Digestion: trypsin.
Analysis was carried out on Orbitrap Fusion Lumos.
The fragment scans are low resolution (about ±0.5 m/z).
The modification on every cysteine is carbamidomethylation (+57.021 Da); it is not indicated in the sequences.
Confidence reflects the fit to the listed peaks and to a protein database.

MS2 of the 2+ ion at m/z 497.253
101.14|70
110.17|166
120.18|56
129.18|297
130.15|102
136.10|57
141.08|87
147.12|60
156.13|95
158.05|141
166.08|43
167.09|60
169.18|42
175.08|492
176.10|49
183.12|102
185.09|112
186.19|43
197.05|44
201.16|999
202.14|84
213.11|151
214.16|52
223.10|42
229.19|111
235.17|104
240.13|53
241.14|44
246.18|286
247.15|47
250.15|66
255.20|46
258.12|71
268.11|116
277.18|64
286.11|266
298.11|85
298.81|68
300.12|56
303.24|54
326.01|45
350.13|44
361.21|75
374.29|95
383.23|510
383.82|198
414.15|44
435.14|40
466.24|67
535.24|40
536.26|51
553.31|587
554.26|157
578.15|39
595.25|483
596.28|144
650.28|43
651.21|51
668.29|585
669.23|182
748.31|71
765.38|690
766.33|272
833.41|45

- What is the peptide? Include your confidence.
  {"DLPDSYKR": "confident, 99%"}

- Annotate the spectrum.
  175.08 -> y1, 303.24 -> y2, 466.24 -> y3, 553.31 -> y4, 277.18 -> y4^2+, 668.29 -> y5, 765.38 -> y6, 383.23 -> y6^2+, 229.19 -> b2, 158.05 -> y1-NH3, 286.11 -> y2-NH3, 535.24 -> y4-H2O, 536.26 -> y4-NH3, 268.11 -> y4-H2O^2+, 650.28 -> y5-H2O, 651.21 -> y5-NH3, 748.31 -> y6-NH3, 374.29 -> y6-H2O^2+, 201.16 -> a2, 298.11 -> a3, 136.10 -> immonium Y, 554.26 -> y4 13C, 669.23 -> y5 13C, 766.33 -> y6 13C

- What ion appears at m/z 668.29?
  m/z 668.29, ion y5, the last 5 residues (DSYKR), charge 1+.

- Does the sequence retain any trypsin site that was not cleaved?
  1: after K7.

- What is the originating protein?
  GTPase Der (der, P0A6P6), residues 429 to 436.